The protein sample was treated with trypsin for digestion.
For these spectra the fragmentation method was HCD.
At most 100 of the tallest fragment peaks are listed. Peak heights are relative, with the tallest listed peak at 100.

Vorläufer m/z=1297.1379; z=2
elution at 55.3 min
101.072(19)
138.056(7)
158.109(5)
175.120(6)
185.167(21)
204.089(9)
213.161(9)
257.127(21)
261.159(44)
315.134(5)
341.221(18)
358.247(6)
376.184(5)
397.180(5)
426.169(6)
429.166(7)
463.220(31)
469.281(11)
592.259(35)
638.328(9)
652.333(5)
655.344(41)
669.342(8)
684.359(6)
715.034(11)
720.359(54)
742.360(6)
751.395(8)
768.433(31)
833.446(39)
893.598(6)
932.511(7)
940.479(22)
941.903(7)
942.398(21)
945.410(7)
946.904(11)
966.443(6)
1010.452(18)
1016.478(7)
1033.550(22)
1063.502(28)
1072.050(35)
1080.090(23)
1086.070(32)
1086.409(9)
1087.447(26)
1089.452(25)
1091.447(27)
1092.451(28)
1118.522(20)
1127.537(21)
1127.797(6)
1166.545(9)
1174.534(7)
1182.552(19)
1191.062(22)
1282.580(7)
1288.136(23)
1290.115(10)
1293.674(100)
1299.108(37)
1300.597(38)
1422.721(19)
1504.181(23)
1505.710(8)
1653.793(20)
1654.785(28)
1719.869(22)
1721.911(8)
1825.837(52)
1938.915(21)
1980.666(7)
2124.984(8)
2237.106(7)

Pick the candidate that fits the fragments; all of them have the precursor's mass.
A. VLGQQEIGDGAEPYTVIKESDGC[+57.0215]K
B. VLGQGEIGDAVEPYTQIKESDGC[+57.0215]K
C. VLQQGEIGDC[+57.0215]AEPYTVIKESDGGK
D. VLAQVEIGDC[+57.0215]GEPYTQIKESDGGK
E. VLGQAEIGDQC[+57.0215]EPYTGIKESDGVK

C.

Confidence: high
Assigned peaks: 101.072 (imm. Q); 185.167 (a2); 213.161 (b2); 257.127 (int(QQ)); 261.159 (y3); 315.134 (int(QGE)); 341.221 (b3); 376.184 (y4); 463.220 (y5); 469.281 (b4); 592.259 (y6); 638.328 (y12-H2O++); 655.344 (b6); 720.359 (y7); 751.395 (b7-NH3); 768.433 (b7); 833.446 (y8); 932.511 (y9); 940.479 (b9); 1033.550 (y10); 1118.522 (y21-NH3++); 1182.552 (y22-NH3++); 1191.062 (y22++); 1282.580 (b12-H2O); 1288.136 (parent-H2O++); 1293.674 (y12); 1300.597 (b12); 1422.721 (y13); 1653.793 (y15); 1654.785 (y15 13C); 1825.837 (y17); 1938.915 (y18); 2124.984 (y20)